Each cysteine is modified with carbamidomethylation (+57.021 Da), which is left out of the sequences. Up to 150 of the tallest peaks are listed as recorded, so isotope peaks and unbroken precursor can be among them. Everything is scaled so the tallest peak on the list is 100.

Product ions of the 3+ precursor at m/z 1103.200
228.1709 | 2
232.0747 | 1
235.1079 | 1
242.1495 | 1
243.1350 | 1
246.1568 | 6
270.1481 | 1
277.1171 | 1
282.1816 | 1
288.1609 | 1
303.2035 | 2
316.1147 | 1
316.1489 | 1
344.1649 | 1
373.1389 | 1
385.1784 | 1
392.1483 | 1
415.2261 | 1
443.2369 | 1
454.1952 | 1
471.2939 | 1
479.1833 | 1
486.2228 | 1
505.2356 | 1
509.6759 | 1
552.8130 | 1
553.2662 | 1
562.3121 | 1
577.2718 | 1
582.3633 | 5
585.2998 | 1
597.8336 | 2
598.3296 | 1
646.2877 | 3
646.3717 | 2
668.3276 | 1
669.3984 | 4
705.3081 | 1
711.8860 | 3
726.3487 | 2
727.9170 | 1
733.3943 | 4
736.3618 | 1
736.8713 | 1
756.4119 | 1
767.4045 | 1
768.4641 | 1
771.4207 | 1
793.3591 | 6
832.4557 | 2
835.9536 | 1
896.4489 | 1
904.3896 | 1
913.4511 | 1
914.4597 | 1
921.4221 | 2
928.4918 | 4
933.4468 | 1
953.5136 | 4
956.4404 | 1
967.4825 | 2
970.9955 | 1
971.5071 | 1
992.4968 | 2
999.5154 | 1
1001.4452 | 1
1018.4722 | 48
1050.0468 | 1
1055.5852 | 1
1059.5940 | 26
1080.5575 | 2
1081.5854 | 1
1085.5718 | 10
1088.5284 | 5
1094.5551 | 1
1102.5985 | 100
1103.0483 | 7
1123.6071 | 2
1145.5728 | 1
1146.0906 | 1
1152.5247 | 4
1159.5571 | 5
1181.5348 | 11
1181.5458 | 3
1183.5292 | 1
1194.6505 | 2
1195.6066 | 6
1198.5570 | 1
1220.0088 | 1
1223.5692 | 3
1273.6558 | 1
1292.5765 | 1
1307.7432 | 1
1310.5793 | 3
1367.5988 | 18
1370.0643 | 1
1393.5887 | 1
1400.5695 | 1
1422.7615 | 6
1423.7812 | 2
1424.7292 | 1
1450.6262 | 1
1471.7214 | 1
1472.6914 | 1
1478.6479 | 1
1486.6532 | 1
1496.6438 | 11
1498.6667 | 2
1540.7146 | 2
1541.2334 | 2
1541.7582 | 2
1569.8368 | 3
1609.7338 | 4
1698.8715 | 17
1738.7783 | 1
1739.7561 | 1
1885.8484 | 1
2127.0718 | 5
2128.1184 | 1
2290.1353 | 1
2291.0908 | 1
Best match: VKPIRDEDGLAIDFEIEGEYPQFGNNDAR
Certainty: 0.99
Other contenders: none
Modified residues: none | Calculated monoisotopic mass: 3306.5793 Da | Matched intensity: 42% | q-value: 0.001 | Observed mass: 3306.578 Da | Order not fixed by the main ion series: V1-K2, P3-D8, G9-L10, G24-D27, A28-R29
Interpreted peaks:
  228.17 b2
  242.15 int. GLA
  243.14 int. EI
  246.16 y2
  277.12 int. FE
  316.11 int. EGE
  392.15 int. DFE
  562.31 b10++
  597.83 b11++
  598.33 b11++ M+1
  646.29 y6
  711.89 b13++
  726.35 int. PIRDED
  793.36 y7
  904.39 y8-NH3
  921.42 y8
  953.51 b8
  971.00 b17++
  999.52 b18++
  1001.45 y9-NH3
  1018.47 y9
  1123.61 b10
  1145.57 b20++
  1181.53 y10
  1194.65 b11
  1292.58 y11-H2O
  1307.74 b12
  1310.58 y11
  1367.60 y12
  1422.76 b13
  1478.65 y13-H2O
  1496.64 y13
  1540.71 y27++
  1569.84 b14
  1609.73 y14
  1698.87 b15
  1738.78 y15
  1885.85 y16
  2127.07 b19
  2290.14 b20

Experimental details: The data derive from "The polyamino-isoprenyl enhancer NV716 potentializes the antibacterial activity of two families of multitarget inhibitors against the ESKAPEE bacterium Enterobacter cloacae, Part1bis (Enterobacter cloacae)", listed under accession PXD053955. Source organism: Enterobacter cloacae. Conditions of this sample: strain: ATCC 23355; material: cell lysate; extract: streptavidin enrichment of click-labelled proteins. Cleaved with trypsin. Note that the instrument was Q Exactive Plus. Fragment peaks have been charge-reduced to 1+ wherever their charge could be determined.